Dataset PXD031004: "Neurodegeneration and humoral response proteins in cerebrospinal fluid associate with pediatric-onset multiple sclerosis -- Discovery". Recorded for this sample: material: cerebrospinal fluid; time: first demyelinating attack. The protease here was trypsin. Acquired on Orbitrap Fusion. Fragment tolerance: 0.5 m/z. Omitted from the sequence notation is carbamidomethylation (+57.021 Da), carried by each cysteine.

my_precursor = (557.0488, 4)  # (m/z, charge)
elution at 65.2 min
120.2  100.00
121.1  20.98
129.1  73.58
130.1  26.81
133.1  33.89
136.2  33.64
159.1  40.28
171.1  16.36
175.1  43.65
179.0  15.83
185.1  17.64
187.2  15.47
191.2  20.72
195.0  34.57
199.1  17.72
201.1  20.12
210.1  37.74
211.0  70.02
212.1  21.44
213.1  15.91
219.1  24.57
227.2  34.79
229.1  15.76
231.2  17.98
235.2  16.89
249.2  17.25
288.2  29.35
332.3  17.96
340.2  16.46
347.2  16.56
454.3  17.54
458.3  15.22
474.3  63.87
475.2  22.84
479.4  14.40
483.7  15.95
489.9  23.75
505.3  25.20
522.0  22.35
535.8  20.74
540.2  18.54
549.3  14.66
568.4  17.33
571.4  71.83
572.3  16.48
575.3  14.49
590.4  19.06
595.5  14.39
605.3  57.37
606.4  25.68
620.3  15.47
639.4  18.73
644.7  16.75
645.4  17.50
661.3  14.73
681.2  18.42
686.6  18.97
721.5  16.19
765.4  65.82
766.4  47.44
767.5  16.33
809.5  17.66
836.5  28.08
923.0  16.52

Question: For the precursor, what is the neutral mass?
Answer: Result 2224.166 Da; calc: (m/z − 1.00728) × 4.

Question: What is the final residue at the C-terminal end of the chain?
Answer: R, that is, arginine.

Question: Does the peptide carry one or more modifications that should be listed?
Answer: The answer is no.

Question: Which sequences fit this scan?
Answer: VRKALPELYAFTACMWLR, probability 99%

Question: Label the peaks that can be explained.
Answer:
ion	m/z
F immonium	120.2
Y immonium	136.2
W immonium	159.1
y1	175.1
y2	288.2
b8²⁺	454.3
y3	474.3
y3+i	475.2
b9²⁺	535.8
b5	568.4
b10²⁺	571.4
y4	605.3
y4+i	606.4
y5	765.4
y6	836.5

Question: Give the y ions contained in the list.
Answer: y1, y2, y3, y4, y5 and y6.

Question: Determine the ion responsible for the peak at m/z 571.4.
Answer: The ion b10²⁺ gives the peak at m/z 571.4; it corresponds to the first 10 residues (VRKALPELYA), charge 2+.

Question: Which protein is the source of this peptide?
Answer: Neuronal pentraxin receptor (NPTXR, O95502), residues 309 to 326.

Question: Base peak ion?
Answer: m/z 120.2 corresponds to F immonium, i.e. the immonium ion of phenylalanine.